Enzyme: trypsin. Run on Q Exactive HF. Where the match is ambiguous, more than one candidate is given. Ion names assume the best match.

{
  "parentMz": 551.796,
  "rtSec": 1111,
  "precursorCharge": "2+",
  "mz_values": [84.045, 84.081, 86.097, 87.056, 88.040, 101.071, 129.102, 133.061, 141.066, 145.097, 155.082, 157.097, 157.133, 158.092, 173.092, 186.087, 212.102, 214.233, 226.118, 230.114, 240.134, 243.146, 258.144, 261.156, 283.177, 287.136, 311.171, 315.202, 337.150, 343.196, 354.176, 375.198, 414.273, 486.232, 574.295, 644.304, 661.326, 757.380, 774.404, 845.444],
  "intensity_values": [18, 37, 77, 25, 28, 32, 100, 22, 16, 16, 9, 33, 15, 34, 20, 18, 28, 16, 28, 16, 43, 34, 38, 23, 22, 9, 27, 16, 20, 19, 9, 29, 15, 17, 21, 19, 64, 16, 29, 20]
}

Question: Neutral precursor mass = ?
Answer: Taking the proton mass 1.00728 off the m/z and then multiplying by 2 gives 1101.577 Da.

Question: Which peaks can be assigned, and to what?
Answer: 133.06 (y1), 261.16 (y2), 375.20 (y3), 574.30 (y5), 661.33 (y6), 774.40 (y7), 845.44 (y8), 157.10 (b2), 258.14 (b3), 243.15 (y2-H2O), 486.23 (y4-NH3), 644.30 (y6-NH3), 757.38 (y7-NH3), 240.13 (b3-H2O), 311.17 (b4-H2O), 129.10 (a2), 145.10 (TA-CO internal), 155.08 (TA-H2O internal), 173.09 (TA internal), 212.10 (GTA-H2O internal), 230.11 (GTA internal), 287.14 (SAQ internal), 343.20 (GTAL internal), 84.05 (imm Q-NH3), 84.08 (imm K-NH3), 86.10 (imm L/I), 87.06 (imm N), 101.07 (imm Q)

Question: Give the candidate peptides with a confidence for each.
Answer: VGTALSAQNKN
Certainty: 99%

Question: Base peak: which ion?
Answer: The ion a2 gives the peak at m/z 129.102; it corresponds to the first 2 residues (VG), charge 1+, minus CO.

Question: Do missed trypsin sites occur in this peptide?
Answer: 1, after K10.

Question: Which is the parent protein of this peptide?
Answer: F-actin-capping protein subunit alpha (DPMN_121042, A0A9D4GM09), residues 278 to 288.